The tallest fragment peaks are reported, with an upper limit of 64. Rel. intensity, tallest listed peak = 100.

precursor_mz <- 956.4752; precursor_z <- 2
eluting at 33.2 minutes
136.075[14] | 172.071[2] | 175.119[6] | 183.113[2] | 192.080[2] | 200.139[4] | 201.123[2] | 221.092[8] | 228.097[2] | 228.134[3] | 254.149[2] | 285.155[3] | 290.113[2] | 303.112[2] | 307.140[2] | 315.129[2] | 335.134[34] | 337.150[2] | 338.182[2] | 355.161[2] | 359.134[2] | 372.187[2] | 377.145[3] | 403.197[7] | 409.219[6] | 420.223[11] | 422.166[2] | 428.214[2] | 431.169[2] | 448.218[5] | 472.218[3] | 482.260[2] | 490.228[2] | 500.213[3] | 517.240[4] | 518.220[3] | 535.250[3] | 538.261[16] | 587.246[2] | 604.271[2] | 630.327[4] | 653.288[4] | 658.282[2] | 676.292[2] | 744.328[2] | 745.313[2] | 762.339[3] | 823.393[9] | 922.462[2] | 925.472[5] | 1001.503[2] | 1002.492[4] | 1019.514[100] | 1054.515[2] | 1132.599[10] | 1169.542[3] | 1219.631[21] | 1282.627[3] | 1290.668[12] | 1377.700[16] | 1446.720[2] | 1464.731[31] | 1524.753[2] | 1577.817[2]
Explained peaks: 175.119: y1, 338.182: y2, 409.219: y3, 538.261: y4, 653.288: y5, 823.393: y7, 922.462: y8, 1019.514: y9, 1132.599: y10, 1219.631: y11, 1290.668: y12, 1377.700: y13, 1464.731: y14, 1577.817: y15, 221.092: b2, 335.134: b3, 448.218: b4, 535.250: b5, 1001.503: y9-H2O, 1002.492: y9-NH3, 1446.720: y14-H2O, 517.240: b5-H2O, 518.220: b5-NH3, 604.271: b6-H2O, 676.292: b7-NH3, 762.339: b8-H2O, 307.140: a3, 420.223: a4, 172.071: int(GN), 183.113: int(IS-H2O), 200.139: int(NI-CO), 201.123: int(IS), 228.134: int(NI), 254.149: int(PVG), 285.155: int(GNI), 372.187: int(GNIS), 482.260: int(PVGLD), 136.075: imm Y
Peptide candidates:
1. YGNISSASIPVGLDEAYR, near certain, 99%
Modifications: none | Elemental formula: C84H130N22O29 | Calculated mass: 1910.9374 Da | Mass error: -0.8 ppm | Intensity explained: 85% | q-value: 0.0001 | From protein: Beta-ketoacyl-[acyl-carrier-protein] synthase III (fabH, A3DDZ1) | Species: Acetivibrio thermocellus | Measured neutral mass: 1910.936 Da | Order taken from the database: Y1-G2, G12-L13

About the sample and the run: Sample details: organism: SEM1b microbial consortium (Ruminiclostridium thermocellum, Coprothermobacter proteolyticus, Methanothermobacter thermautotrophicus and others); material: cells from culture; medium: spruce cellulose medium; time: 13 h. Digest: trypsin. Data were collected with HCD fragmentation on Q Exactive.